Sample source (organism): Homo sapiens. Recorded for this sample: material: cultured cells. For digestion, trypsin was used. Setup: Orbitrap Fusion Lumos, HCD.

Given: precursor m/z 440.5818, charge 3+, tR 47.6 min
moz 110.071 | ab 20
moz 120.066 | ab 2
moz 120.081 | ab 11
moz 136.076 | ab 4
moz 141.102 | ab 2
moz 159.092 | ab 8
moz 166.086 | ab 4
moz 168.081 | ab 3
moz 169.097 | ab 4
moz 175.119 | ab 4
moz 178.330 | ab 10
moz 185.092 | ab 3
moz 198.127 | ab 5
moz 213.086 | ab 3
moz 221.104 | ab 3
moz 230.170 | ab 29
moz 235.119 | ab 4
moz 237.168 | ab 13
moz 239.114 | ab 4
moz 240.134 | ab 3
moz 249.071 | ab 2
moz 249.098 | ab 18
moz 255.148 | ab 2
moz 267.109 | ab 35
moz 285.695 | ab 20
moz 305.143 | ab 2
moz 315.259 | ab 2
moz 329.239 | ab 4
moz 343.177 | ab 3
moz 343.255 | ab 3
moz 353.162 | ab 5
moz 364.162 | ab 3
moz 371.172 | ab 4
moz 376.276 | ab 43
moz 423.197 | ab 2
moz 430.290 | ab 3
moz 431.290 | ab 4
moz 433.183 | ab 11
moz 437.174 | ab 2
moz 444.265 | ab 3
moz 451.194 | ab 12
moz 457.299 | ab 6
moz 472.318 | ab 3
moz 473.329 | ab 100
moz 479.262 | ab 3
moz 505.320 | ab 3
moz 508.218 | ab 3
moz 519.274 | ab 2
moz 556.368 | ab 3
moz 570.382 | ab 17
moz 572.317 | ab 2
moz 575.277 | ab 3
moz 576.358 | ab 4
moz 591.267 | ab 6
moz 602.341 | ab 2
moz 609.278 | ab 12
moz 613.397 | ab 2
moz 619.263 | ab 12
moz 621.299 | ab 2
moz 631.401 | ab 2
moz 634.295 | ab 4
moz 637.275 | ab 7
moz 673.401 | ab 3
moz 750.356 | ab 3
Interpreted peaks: 376.276 -> y1 | 473.329 -> y2 | 237.168 -> y2^2+ | 570.382 -> y3 | 285.695 -> y3^2+ | 267.109 -> b2 | 364.162 -> b3 | 451.194 -> b4 | 637.275 -> b5 | 750.356 -> b6 | 249.098 -> b2-18 | 433.183 -> b4-18 | 619.263 -> b5-18 | 239.114 -> a2 | 423.197 -> a4 | 609.278 -> a5 | 185.092 -> int(PS) | 235.119 -> int(HP) | 353.162 -> int(PSW-18) | 371.172 -> int(PSW) | 110.071 -> imm H | 159.092 -> imm W | 230.170 -> tag ion
Candidate peptides: {"[+42.0106]-SHPSWLPPK[+229.1629]": 0.99}
Elemental formula: C60[13C]4H95N14[15N]O15 | Precursor error: -0.1 ppm | Share of listed intensity explained: 74% | Bond coverage: 7 of 8 | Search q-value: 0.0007 | From protein: Lipoma-preferred partner (LPP, Q93052) | Residues: 2-10 | Protein's organism: Homo sapiens